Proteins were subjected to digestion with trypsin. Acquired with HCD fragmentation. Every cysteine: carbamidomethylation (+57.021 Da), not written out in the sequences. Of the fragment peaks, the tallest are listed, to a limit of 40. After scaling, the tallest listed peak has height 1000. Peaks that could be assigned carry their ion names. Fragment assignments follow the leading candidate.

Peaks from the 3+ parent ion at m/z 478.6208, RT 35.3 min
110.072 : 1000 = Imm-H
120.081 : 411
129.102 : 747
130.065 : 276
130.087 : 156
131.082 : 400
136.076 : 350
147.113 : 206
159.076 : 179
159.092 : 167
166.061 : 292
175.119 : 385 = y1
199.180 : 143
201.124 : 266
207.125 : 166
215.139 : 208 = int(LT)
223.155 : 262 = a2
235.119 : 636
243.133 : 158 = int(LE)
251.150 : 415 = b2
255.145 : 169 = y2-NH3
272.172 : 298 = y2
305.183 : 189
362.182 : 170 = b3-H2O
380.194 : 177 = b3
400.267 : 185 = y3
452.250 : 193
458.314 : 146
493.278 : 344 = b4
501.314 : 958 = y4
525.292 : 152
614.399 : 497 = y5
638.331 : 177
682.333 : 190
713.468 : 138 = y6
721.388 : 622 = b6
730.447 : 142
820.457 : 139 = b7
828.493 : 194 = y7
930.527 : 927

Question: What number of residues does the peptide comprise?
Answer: Its length is 12 residues.

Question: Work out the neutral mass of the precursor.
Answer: Evaluating 3 × (m/z − 1.00728) gives 1432.841 Da.

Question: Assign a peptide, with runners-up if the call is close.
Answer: HLELLDVLTKPR
Chance of being right: 0.99

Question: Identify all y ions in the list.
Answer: y1, y2, y3, y4, y5, y6 and y7.